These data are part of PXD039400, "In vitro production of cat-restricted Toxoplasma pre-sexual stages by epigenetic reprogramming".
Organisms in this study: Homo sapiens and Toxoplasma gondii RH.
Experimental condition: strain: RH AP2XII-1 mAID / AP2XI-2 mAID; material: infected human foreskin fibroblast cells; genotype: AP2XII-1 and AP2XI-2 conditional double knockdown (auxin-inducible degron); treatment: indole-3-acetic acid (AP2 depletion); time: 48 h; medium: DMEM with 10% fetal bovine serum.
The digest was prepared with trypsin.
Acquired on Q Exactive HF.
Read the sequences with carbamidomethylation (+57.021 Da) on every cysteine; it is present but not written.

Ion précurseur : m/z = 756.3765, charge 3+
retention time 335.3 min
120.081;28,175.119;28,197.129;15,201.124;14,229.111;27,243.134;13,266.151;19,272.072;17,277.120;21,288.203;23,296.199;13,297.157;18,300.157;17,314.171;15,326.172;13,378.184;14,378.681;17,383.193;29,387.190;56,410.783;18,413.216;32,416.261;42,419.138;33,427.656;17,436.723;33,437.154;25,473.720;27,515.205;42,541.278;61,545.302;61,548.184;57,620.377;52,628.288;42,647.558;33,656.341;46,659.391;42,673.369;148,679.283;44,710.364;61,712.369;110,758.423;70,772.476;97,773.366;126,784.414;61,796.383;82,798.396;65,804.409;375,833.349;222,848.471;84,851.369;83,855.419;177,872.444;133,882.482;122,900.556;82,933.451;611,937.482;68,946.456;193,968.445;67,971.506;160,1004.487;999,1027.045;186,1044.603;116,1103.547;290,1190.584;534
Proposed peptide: ECFELATLLSVAEMQEQLR, probability 0.99
Elemental formula: C97H159N25O33S2
Monoisotopic mass: 2266.0974 Da
Backbone bonds with an ion: 13 of 18
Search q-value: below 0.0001
From protein: 26S proteasome regulatory particle non-ATPase subunit, putative (BN1205_001250, A0A125YZ90)
Residues: 71-89
Organism: Toxoplasma gondii
Neutral mass: 2266.108 Da
Residues whose order the peaks leave open: E1-F3, E4-L5, A6-T7
Peaks accounted for:
* 1004.487 = y8
* 933.451 = y7
* 1190.584 = y10
* 804.409 = y6
* 1103.547 = y9
* 833.349 = b7-H2O
* 673.369 = y5
* 851.369 = b7
* 545.302 = y4
* 548.184 = b4-H2O
* 387.190 = int(SVAE)
* 656.341 = y5-NH3
* 679.283 = b5
* 416.261 = y3
* 419.138 = b3-H2O
* 175.119 = y1
* 120.081 = imm F
* 437.154 = b3
* 288.203 = y2
* 277.120 = int(FE)
* 272.072 = b2-H2O
* 300.157 = int(VAE)
* 314.171 = int(ELA)
* 201.124 = int(LS)
* 243.134 = int(EL)